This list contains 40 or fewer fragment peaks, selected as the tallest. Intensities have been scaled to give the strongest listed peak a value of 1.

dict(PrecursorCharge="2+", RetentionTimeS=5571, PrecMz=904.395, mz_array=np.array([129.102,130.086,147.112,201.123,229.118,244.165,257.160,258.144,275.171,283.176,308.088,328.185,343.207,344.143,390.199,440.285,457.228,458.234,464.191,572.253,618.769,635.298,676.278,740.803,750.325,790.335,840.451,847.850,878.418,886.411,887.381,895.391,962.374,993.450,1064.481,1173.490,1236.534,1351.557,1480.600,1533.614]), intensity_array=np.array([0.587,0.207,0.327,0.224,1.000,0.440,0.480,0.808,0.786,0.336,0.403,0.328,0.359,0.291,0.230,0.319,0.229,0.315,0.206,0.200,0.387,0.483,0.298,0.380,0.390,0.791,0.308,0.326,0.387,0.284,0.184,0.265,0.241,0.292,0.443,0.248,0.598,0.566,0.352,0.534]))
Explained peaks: y1 (147.112), y2 (275.171), y3 (390.199), y6 (635.298), y7 (750.325), y8 (878.418), y9 (993.450), y10 (1064.481), y12 (1236.534), y12(2+) (618.769), y13 (1351.557), y13(2+) (676.278), y14 (1480.600), y14(2+) (740.803), y15(2+) (790.335), y16(2+) (847.850), b2 (229.118), b3 (328.185), b4 (457.228), b5 (572.253), b11 (1173.490), b15 (1533.614), y1-H2O (129.102), y1-NH3 (130.086), y2-H2O (257.160), y2-NH3 (258.144), a2 (201.123), p-H2O(2+) (895.391), internal DVE (344.143)
Top candidate: IDVEDGDADKDSSADQK
P(correct): 0.99
Modifications: none
Formula: C71H114N20O35
Share of listed intensity explained: 79%
Backbone bonds with an ion: 13 of 16
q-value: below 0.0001
Protein: Heterogeneous nuclear ribonucleoprotein U (hnrnpub, Q5RHQ7)
Protein positions: 142-158
Taxon: Danio rerio

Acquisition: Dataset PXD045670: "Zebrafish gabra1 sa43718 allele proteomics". The sample originates from Danio rerio. Proteomics of whole brain homogenates from zebrafish larvae carrying the gabra1 sa43718 nonsense allele compared with wildtype siblings. Pools of nine brains per genotype with two biological replicates were analysed to find proteins with abnormal expression after loss of gabra1 function. Sample conditions: material: whole brain homogenate. Proteolytic enzyme: trypsin. Spectra from Q Exactive.